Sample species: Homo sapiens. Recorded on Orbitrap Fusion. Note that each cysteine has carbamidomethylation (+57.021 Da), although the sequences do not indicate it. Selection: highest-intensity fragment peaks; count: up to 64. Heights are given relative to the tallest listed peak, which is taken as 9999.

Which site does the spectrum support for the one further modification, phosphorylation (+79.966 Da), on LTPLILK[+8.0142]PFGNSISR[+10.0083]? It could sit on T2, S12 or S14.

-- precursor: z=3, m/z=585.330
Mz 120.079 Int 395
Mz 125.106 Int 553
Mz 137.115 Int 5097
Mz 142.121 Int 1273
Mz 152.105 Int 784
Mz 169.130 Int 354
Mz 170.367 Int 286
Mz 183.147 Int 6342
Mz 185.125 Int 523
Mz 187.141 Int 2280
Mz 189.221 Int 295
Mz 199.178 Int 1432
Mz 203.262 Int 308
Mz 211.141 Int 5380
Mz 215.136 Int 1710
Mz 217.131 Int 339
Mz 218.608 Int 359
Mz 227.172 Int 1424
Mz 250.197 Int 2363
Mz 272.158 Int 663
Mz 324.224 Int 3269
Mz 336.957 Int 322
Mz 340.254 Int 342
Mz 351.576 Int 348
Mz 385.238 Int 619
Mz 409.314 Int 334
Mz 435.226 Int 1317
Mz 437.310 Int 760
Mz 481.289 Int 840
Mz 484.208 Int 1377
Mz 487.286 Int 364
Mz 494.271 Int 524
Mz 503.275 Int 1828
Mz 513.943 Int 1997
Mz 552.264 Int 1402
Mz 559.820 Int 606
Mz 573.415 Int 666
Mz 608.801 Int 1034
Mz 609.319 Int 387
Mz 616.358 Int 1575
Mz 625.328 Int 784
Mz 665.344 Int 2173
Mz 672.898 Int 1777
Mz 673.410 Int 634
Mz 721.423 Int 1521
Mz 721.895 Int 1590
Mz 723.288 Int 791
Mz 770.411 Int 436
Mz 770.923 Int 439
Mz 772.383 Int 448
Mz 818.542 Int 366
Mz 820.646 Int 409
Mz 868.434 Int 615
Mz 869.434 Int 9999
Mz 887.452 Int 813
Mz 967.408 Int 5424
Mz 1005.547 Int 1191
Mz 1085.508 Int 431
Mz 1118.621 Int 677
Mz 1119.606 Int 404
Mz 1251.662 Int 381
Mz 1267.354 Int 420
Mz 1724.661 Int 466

A modification at S12 accounts for y2 at 272.158 and y3 at 385.238, whereas one at S14 does not. It is S12, and not T2, that fits b2 at 215.136, y11++ at 665.344 and y8 at 967.408. The modification is assigned to S12: LTPLILK[+8.0142]PFGNS[+79.9663]ISR[+10.0083].

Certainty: 0.98
Marked peaks: 120.079 [imm(F)] | 183.147 [int(PL-CO)] | 185.125 [y1] | 187.141 [a2] | 199.178 [int(LI-CO)] | 211.141 [int(PL)] | 215.136 [b2] | 227.172 [int(LI)] | 250.197 [int(LK[+8.0142])] | 272.158 [y2] | 324.224 [int(PLI)] | 340.254 [int(LIL)] | 385.238 [y3] | 435.226 [y8-H3PO4++] | 437.310 [int(PLIL)] | 484.208 [y8++] | 503.275 [y9-H3PO4++] | 513.943 [y13+++] | 552.264 [y9++] | 559.820 [y10-H3PO4++] | 573.415 [int(PLILK[+8.0142])] | 608.801 [y10++] | 616.358 [y11-H3PO4++] | 625.328 [y6-H3PO4] | 665.344 [y11++] | 672.898 [y12-H3PO4++] | 673.410 [y12-H3PO4++ isotope] | 721.423 [y13-H3PO4++] | 721.895 [y12++] | 723.288 [y6] | 770.411 [y13++] | 770.923 [y13++ isotope] | 772.383 [y7-H3PO4] | 869.434 [y8-H3PO4] | 967.408 [y8] | 1005.547 [y9-H3PO4] | 1085.508 [y9-H2O] | 1118.621 [y10-H3PO4] | 1119.606 [y10-H3PO4 isotope]